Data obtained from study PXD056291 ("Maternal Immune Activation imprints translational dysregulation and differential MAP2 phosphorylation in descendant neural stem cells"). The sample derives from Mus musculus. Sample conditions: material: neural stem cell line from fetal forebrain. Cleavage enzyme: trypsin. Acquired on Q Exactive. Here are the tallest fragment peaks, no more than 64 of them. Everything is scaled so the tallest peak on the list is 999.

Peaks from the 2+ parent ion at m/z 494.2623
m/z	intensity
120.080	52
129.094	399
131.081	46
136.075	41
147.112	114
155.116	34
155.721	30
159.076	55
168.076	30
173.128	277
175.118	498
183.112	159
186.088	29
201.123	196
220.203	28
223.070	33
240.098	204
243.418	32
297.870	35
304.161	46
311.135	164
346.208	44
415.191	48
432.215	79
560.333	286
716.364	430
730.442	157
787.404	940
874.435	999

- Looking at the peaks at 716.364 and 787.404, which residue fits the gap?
  The distance between the peaks is 71.040, which fits the residue mass of alanine (A), 71.037.

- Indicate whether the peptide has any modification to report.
  No modification to report.

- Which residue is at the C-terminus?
  That is arginine (R).

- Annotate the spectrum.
  175.118 y1, 304.161 y2, 432.215 y3, 716.364 y6, 787.404 y7, 874.435 y8, 201.123 b2, 415.191 y3-NH3, 183.112 b2-H2O, 173.128 a2, 131.081 internal SA-CO, 159.076 internal SA

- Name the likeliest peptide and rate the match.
  1. ISAGNIQER (confidence 0.99)